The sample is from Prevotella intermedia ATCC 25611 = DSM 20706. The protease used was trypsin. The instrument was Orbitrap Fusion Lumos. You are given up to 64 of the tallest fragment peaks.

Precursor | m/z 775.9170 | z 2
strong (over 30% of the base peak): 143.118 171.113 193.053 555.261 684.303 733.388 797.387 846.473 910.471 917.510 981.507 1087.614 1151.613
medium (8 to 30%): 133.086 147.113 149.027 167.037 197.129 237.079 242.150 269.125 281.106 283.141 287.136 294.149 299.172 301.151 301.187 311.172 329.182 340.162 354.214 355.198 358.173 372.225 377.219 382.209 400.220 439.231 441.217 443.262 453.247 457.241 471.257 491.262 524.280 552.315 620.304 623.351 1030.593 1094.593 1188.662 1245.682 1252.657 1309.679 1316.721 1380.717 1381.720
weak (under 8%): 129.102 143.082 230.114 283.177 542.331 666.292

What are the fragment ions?
y1 +K 147.113
y2 +M[Oxidation] 294.149
y3 +F 441.217
y4 +N 555.261
y5 +E 684.303
y6 +L 797.387
y7 +L 910.471
y8 +A 981.507
y8++ 491.262
y9 +I 1094.593
y10 +G 1151.613
y11 +T 1252.657
y12 +G 1309.679
y13 +A 1380.717
b2 +VA 171.113
b3 +A 242.150
b4 +G 299.172
b5 +T 400.220
b6 +G 457.241
y1-H2O 129.102
y3-CH4SO 377.219
y5-CH4SO 620.304
y5-H2O 666.292
y6-CH4SO 733.388
y7-CH4SO 846.473
y8-CH4SO 917.510
y9-CH4SO 1030.593
y10-CH4SO 1087.614
y11-CH4SO 1188.662
y12-CH4SO 1245.682
y13-CH4SO 1316.721
b5-H2O 382.209
b6-H2O 439.231
b7-H2O 552.315
b8-H2O 623.351
a2 143.118
a5 372.225
internal-AA 143.082
internal-AGT 230.114
internal-AGTG 287.136
internal-AAGT 301.151
internal-GTGI 329.182
y13 iso1 1381.720

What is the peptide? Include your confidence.
VAAGTGIALLENFM[Oxidation]K
Certainty: 0.99

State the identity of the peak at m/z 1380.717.
The m/z 1380.717 peak is y13, meaning the last 13 residues (AGTGIALLENFMK), charge 1+.